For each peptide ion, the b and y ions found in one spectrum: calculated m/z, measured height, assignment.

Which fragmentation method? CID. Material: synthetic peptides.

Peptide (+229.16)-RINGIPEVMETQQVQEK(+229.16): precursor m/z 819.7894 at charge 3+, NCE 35
<peaks>
317.192;1 = y3++
335.714;1 = b4++
376.276;27 = y1
386.271;2 = b1
392.256;5 = b5++
430.756;2 = y5++
440.782;1 = b6++
499.355;1 = b2
505.318;45 = y2
545.309;2 = y7++
554.837;18 = b8++
613.398;3 = b3
620.358;16 = b9++
633.377;58 = y3
670.420;8 = b4
675.350;2 = y9++
684.879;27 = b10++
724.884;3 = y10++
732.445;50 = y4
735.403;25 = b11++
783.504;38 = b5
789.406;5 = y11++
799.432;57 = b12++
837.932;9 = y12++
860.504;23 = y5
863.461;100 = b13++
912.996;68 = b14++
977.025;35 = b15++
988.562;10 = y6
1009.599;9 = b7
1036.548;1 = y16++
1041.546;20 = b16++
1089.610;13 = y7
1108.668;8 = b8
1218.653;5 = y8
1239.708;6 = b9
1349.693;4 = y9
1368.751;7 = b10
1448.762;2 = y10
1469.798;4 = b11
1597.857;3 = b12
1674.857;1 = y12
1725.916;1 = b13
1824.984;1 = b14
</peaks>

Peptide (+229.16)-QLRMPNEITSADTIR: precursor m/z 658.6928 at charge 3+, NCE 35
<peaks>
288.203;1 = y2
314.211;6 = b3++
358.229;3 = b1
379.731;2 = b4++
389.251;26 = y3
471.313;4 = b2
485.279;7 = b6++
504.278;2 = y4
549.800;26 = b7++
575.315;3 = y5
606.342;10 = b8++
608.812;2 = y11++
627.414;4 = b3
674.332;2 = y12++
700.382;4 = b10++
735.900;4 = b11++
752.383;2 = y13++
758.454;2 = b4
763.394;18 = y7
793.414;100 = b12++
808.925;4 = y14++
843.938;17 = b13++
876.479;10 = y8
900.480;10 = b14++
1005.521;2 = y9
1098.593;2 = b7
1211.677;1 = b8
1216.617;3 = y11
</peaks>

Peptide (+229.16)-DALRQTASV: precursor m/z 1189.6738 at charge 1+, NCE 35
<peaks>
416.234;1 = b2
529.318;2 = b3
661.363;1 = y6
685.419;5 = b4
774.447;1 = y7
813.478;2 = b5
845.484;100 = y8
914.526;2 = b6
985.563;2 = b7
1072.595;6 = b8
</peaks>

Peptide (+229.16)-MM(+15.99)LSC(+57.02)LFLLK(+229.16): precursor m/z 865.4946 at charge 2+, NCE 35
<peaks>
376.276;100 = y1
489.360;67 = y2
602.444;67 = y3
749.512;67 = y4
981.477;33 = b6
1022.627;33 = y6
1109.659;67 = y7
1241.629;33 = b8
1354.714;33 = b9
</peaks>

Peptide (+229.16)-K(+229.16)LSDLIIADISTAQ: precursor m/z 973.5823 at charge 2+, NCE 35
<peaks>
406.193;1 = y4
519.277;1 = y5
587.428;9 = b1
621.415;8 = b7++
656.934;12 = b8++
700.512;3 = b2
705.341;2 = y7
714.447;100 = b9++
770.989;40 = b10++
787.544;2 = b3
814.505;28 = b11++
818.425;1 = y8
865.029;6 = b12++
900.548;18 = b13++
902.571;11 = b4
931.509;2 = y9
1015.655;3 = b5
1044.594;2 = y10
1128.739;9 = b6
1241.823;9 = b7
1312.860;5 = b8
1427.887;4 = b9
1540.971;4 = b10
1628.004;1 = b11
</peaks>

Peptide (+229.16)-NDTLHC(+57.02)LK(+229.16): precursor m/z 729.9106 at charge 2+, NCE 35
<peaks>
344.213;19 = b1
376.276;65 = y1
393.728;3 = y4++
405.719;4 = b5++
450.270;1 = y5++
459.240;100 = b2
485.734;10 = b6++
489.360;43 = y2
500.794;17 = y6++
542.276;14 = b7++
558.308;12 = y7++
560.288;43 = b3
649.390;86 = y3
673.372;94 = b4
786.449;81 = y4
810.431;44 = b5
899.533;29 = y5
970.461;26 = b6
1000.581;93 = y6
1083.545;26 = b7
1115.608;19 = y7
</peaks>

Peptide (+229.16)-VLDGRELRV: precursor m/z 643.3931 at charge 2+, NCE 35
<peaks>
329.239;4 = b1
365.222;3 = y6++
385.740;1 = b5++
387.271;21 = y3
422.735;3 = y7++
442.323;3 = b2
450.261;2 = b6++
479.277;1 = y8++
506.803;2 = b7++
516.314;4 = y4
557.350;39 = b3
584.854;100 = b8++
614.371;6 = b4
729.437;25 = y6
770.472;2 = b5
844.464;3 = y7
899.515;20 = b6
957.548;2 = y8
1012.599;1 = b7
</peaks>

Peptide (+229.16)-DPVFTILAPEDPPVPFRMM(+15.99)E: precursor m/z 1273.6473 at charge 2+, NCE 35
<peaks>
541.318;2 = b3
688.387;5 = b4
789.434;6 = b5
826.359;2 = y6
902.518;12 = b6
1015.603;24 = b7
1022.480;1 = y8
1086.640;43 = b8
1101.552;3 = y19++
1119.533;100 = y9
1126.603;5 = b18++
1200.121;30 = b19++
1234.559;3 = y10
1312.735;2 = b10
1427.762;69 = b11
1460.655;8 = y12
1524.815;3 = b12
1531.692;3 = y13
1644.776;2 = y14
1720.936;1 = b14
</peaks>

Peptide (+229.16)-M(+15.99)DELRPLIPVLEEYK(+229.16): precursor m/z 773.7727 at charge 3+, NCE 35
<peaks>
539.339;29 = y2
621.275;14 = b3
668.382;14 = y3
797.424;14 = y4
850.021;100 = y12++
890.989;14 = b13++
910.508;14 = y5
914.543;43 = y13++
972.521;14 = b14++
1106.630;29 = y7
</peaks>

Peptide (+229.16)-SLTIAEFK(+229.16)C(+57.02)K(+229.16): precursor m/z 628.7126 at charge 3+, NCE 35
<peaks>
317.202;15 = b1
376.276;15 = y1
430.286;15 = b2
447.286;15 = y3++
520.820;100 = y4++
531.334;23 = b3
536.306;30 = y2
585.341;20 = y5++
620.860;18 = y6++
644.418;19 = b4
674.916;19 = b8++
677.402;24 = y7++
715.455;19 = b5
727.926;26 = y8++
754.931;14 = b9++
784.468;40 = y9++
844.498;40 = b6
893.564;8 = y3
991.566;5 = b7
1040.633;5 = y4
1169.675;3 = y5
1240.712;5 = y6
</peaks>

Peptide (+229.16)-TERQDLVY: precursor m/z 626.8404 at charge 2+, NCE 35
<peaks>
182.081;1 = y1
281.150;2 = y2
331.218;2 = b1
372.714;4 = b4++
394.234;7 = y3
430.227;100 = b5++
460.260;7 = b2
461.735;1 = y7++
486.769;46 = b6++
536.303;85 = b7++
616.362;4 = b3
793.420;5 = y6
859.447;2 = b5
922.463;2 = y7
972.531;5 = b6
1071.600;5 = b7
</peaks>

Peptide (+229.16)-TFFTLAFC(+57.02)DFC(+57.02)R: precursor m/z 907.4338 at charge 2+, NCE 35
<peaks>
331.218;19 = b1
335.150;3 = y2
478.286;26 = b2
482.218;96 = y3
597.245;25 = y4
625.355;38 = b3
726.402;44 = b4
742.328;1 = y11++
757.276;19 = y5
839.486;63 = b5
910.524;19 = b6
975.381;56 = y7
1057.592;28 = b7
1088.465;30 = y8
1189.513;54 = y9
1217.623;9 = b8
1332.650;100 = b9
1336.581;38 = y10
1479.718;10 = b10
1483.650;39 = y11
1639.749;10 = b11
</peaks>

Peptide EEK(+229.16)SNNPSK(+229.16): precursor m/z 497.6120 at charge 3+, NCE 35
<peaks>
259.092;1 = b2
280.684;34 = y3++
337.705;9 = y4++
376.276;10 = y1
394.727;1 = y5++
409.216;4 = b5++
438.243;4 = y6++
463.308;23 = y2
466.238;100 = b6++
514.764;2 = b7++
558.280;2 = b8++
560.361;48 = y3
616.350;5 = b3
616.872;2 = y7++
674.403;6 = y4
703.382;1 = b4
817.425;4 = b5
931.468;4 = b6
</peaks>

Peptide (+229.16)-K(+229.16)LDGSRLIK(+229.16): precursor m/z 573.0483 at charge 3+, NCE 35
<peaks>
301.726;1 = y3++
376.276;11 = y1
408.273;13 = b3++
423.292;1 = y5++
451.803;100 = y6++
489.360;5 = y2
509.316;7 = y7++
558.351;28 = b6++
587.428;3 = b1
602.444;6 = y3
614.893;1 = b7++
671.435;4 = b8++
700.512;3 = b2
758.545;2 = y4
815.539;33 = b3
902.598;4 = y6
959.593;3 = b5
1115.694;3 = b6
</peaks>